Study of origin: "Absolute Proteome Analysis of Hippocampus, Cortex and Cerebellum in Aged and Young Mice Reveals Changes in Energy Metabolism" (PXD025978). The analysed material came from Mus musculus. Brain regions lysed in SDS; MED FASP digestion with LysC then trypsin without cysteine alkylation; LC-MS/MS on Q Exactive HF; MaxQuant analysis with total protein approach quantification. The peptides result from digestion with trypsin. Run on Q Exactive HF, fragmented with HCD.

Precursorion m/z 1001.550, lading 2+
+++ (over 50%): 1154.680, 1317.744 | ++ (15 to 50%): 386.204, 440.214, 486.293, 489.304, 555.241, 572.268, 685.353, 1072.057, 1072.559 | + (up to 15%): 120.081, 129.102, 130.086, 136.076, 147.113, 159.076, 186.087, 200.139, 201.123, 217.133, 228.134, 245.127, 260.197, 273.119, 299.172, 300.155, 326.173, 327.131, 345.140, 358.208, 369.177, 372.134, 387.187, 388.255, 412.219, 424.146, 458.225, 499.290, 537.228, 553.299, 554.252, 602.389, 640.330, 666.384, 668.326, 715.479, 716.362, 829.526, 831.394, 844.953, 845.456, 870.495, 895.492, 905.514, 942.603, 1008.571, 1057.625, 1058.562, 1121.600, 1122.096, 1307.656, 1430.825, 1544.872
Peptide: ADISANIYPDINIITGALK [99%]
Modifications: none | Chemical formula: C90H148N22O29 | Matched intensity: 71% | Cleavages seen: 15 of 18 | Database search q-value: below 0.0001 | Protein: Beta-chimaerin (Chn2, Q80XD1) | Organism: Mus musculus | Measured neutral mass: 2001.085 Da
Fragment annotation: y_1-H2O = 129.10; y_1-NH3 = 130.09; immonium Y = 136.08; y_1 = 147.11; a_2 = 159.08; internal AN = 186.09; internal NI-CO = 200.14; internal IS = 201.12; internal NI = 228.13; y_2 = 260.20; internal SAN = 273.12; internal ANI = 299.17; b_3 = 300.16; internal PDI = 326.17; b_4-H2O = 369.18; internal ISAN = 386.20; b_4 = 387.19; y_4 = 388.26; b_5-H2O = 440.21; b_5 = 458.23; y_5 = 489.30; internal PDINI = 553.30; b_6-H2O = 554.25; b_6-NH3 = 555.24; b_6 = 572.27; y_6 = 602.39; internal PDINII = 666.38; b_7-NH3 = 668.33; b_7 = 685.35; y_7 = 715.48; y_8 = 829.53; b_8-NH3 = 831.39; y_9 = 942.60; y_10 = 1057.63; y_11 = 1154.68; y_12 = 1317.74; y_13 = 1430.83; y_14 = 1544.87